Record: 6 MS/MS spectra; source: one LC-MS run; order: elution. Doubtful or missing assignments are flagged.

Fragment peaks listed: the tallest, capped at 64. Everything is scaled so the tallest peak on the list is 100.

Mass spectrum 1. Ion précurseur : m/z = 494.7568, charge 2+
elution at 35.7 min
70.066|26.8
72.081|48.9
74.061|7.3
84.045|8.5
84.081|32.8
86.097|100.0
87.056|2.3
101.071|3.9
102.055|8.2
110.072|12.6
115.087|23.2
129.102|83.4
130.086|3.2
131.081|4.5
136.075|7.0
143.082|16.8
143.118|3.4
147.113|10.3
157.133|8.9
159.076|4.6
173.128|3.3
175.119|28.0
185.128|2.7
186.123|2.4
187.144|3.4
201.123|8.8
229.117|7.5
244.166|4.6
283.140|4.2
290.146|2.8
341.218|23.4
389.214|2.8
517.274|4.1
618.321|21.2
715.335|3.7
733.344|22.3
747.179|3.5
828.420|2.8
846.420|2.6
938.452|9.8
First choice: AALDTQVDR (99%)
Modified residues: none | Calculated monoisotopic mass: 987.4985 Da | Error: +0.5 ppm | Bonds covered: 7 of 8
Matched peaks: {"imm L/I": 86.097, "imm V": 72.081, "y1": 175.119, "a2": 115.087, "y6": 733.344, "y5": 618.321, "b2": 143.082, "int. AL-CO": 157.133, "int. LD-CO": 201.123, "imm Q-NH3": 84.045, "int. LD": 229.117, "imm T": 74.061, "y4": 517.274, "imm Q": 101.071, "y6-H2O": 715.335, "y2": 290.146, "y3": 389.214, "y7-H2O": 828.420, "int. AL": 185.128}

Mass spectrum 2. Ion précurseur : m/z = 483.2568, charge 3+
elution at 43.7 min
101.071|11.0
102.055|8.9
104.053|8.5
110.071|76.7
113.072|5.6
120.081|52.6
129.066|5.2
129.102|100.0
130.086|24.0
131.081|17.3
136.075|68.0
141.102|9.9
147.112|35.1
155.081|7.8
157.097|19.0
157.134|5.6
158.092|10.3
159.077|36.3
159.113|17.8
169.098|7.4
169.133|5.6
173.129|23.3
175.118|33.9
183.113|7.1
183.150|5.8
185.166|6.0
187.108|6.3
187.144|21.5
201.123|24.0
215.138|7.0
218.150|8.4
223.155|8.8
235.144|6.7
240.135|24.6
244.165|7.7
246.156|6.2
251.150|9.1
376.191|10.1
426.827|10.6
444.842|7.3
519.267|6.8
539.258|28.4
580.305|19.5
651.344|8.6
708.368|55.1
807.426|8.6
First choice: no peptide assigned

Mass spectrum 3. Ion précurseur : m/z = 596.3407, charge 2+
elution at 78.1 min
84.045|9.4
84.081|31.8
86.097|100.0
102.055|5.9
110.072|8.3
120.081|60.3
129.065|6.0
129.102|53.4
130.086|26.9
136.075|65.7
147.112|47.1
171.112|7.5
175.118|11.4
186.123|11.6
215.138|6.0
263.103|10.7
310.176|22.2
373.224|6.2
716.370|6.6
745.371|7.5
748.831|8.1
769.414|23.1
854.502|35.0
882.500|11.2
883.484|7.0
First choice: none found

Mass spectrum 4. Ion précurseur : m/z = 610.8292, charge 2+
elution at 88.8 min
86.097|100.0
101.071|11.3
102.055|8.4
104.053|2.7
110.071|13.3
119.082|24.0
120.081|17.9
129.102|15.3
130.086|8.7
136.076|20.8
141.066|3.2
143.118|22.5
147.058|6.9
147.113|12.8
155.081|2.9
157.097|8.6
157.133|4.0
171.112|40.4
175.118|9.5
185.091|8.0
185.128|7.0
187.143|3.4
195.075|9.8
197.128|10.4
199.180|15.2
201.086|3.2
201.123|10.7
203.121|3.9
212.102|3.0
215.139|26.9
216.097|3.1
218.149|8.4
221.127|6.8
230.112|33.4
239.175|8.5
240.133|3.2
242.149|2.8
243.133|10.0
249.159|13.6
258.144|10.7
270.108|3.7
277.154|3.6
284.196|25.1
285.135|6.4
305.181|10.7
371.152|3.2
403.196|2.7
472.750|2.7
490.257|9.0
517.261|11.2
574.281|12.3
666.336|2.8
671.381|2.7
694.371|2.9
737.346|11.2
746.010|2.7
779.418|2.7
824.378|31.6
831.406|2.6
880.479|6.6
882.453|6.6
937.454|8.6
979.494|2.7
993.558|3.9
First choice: no peptide assigned

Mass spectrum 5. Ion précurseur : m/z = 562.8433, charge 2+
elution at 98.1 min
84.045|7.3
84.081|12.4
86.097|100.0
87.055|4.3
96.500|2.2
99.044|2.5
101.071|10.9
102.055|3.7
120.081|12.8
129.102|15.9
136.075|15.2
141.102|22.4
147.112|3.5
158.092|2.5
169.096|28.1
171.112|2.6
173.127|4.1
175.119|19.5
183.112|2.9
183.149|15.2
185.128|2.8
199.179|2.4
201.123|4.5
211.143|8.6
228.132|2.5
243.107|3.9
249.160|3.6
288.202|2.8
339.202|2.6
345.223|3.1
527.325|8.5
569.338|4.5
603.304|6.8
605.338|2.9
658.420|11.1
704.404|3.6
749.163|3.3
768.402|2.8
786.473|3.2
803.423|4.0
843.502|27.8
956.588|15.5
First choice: not identified

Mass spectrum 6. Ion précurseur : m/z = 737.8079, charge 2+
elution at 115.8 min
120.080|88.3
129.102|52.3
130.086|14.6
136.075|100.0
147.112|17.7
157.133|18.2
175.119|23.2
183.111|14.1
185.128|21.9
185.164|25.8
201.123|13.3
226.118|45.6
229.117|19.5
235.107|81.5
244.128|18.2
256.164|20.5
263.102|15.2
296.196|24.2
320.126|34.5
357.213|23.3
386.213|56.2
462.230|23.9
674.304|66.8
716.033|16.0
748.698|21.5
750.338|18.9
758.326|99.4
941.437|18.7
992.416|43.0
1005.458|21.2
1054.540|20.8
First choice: DFGYSFPC(+57.02)DGPGR (85%)
Modified residues: carbamidomethylation on C8 | Calculated monoisotopic mass: 1473.5983 Da | Error: +2.0 ppm | Bonds covered: 6 of 12
Matched peaks: {"imm Y": 136.075, "y7": 758.326, "imm F": 120.080, "a2": 235.107, "y4": 386.213, "y9": 992.416, "b3": 320.126, "y1": 175.119, "b2": 263.102}

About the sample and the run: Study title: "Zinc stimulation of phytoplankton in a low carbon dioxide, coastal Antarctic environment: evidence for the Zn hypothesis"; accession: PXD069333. Shipboard incubation experiments with natural coastal Antarctic phytoplankton communities tested whether zinc, iron and vitamin B12 limit growth. Seawater was amended with iron, zinc, B12, combinations, or the iron chelator desferrioxamine B, and the biomass was analysed by metaproteomics to detect zinc and iron stress proteins. Sample details: organism: marine phytoplankton community (marine metagenome); material: seawater particulate biomass on GFF filter; setting: coastal Antarctic surface ocean, shipboard incubation; treatment: iron + zinc. Protein cleavage by trypsin. The instrument was Orbitrap Fusion.